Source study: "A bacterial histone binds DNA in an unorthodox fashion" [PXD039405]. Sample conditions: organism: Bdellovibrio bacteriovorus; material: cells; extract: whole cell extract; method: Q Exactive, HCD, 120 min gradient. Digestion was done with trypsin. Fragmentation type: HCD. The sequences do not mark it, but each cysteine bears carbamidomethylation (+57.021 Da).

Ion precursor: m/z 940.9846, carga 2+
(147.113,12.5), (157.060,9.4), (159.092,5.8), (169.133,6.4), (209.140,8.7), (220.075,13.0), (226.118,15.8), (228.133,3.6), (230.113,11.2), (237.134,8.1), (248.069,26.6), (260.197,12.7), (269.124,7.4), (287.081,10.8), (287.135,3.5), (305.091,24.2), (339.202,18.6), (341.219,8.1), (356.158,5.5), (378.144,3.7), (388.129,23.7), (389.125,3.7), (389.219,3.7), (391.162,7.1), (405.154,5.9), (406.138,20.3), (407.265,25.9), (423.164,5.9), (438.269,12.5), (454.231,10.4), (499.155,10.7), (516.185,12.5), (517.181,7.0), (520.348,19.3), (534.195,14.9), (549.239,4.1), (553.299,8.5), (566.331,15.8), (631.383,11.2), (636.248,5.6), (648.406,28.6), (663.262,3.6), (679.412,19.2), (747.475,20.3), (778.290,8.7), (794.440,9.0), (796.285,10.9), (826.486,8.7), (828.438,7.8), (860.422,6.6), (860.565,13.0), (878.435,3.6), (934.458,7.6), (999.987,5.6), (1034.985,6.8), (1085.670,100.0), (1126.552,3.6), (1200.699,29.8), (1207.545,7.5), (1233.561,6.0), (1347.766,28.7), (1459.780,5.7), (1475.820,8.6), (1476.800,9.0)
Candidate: CSGTQFDPQLVQIFLK
Posterior probability: 99%
PTMs: only the fixed ones
Chemical formula: C85H133N21O25S
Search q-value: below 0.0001
Species: Bdellovibrio bacteriovorus
Order taken from the database: C1-S2, P8-Q9
Interpreted peaks:
147.113	y1
220.075	a2
226.118	PQ internal
228.133	VQ internal
230.113	TQ internal
248.069	b2
260.197	y2
269.124	GTQ-18 internal
287.081	b3-18
287.135	GTQ internal
305.091	b3
339.202	PQL internal
341.219	QLV internal
378.144	a4
388.129	b4-18
389.219	QIF internal
391.162	QFD internal
406.138	b4
407.265	y3
438.269	PQLV internal
454.231	DPQL internal
516.185	b5-18
520.348	y4
534.195	b5
566.331	PQLVQ internal
631.383	y5-17
648.406	y5
679.412	PQLVQI internal
747.475	y6
796.285	b7
860.565	y7
1085.670	y9
1200.699	y10
1233.561	b11
1347.766	y11
1475.820	y12